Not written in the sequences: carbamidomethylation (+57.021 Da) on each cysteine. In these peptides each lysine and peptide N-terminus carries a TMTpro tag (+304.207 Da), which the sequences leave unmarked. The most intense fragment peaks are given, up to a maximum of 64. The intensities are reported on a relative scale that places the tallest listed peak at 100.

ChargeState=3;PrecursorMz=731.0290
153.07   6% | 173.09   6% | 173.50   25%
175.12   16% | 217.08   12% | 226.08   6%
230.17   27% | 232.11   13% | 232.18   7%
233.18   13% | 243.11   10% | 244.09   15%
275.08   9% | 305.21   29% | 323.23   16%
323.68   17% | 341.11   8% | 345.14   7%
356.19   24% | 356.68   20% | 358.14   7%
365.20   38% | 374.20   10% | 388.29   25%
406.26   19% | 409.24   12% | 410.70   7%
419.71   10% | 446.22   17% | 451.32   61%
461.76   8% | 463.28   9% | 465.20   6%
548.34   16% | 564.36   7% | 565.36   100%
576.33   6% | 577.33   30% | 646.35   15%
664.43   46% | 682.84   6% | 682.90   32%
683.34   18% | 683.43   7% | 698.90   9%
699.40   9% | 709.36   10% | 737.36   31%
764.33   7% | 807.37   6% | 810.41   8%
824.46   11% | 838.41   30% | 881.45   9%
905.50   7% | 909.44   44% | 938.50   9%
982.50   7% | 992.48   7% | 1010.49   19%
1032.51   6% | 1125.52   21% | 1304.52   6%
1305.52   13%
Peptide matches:
1) TGNCTATDQNCVNK, probability 99%
Elemental formula: C75[13C]14H149N23[15N]4O32S2 | Share of listed intensity explained: 55% | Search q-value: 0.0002 | Protein: Potassium voltage-gated channel subfamily A member 1 (Kcna1, P10499) | Location: 475-488 | Taxon: Rattus norvegicus | Residues the ladder does not order: none
Assigned peaks: y1 at 451.32; y2 at 565.36; y3 at 664.43; y4 at 824.46; y5 at 938.50; b1 at 406.26; b2 at 463.28; b3 at 577.33; b4 at 737.36; b5 at 838.41; b6 at 909.44; b7 at 1010.49; b8 at 1125.52; y2-17 at 548.34; b7-18 at 992.48; a4 at 709.36; a5 at 810.41; a6 at 881.45; a7 at 982.50; int(TA) at 173.09; int(TD) at 217.08; int(QN) at 243.11; int(DQ) at 244.09; int(NC) at 275.08; int(TDQ) at 345.14; int(DQN) at 358.14; cleaved tag at 305.21

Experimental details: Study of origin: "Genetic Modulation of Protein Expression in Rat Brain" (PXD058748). Taxonomy: Rattus norvegicus. Recorded for this sample: material: whole brain. Proteolytic enzyme: trypsin. Spectra from Orbitrap Fusion, fragmentation method HCD.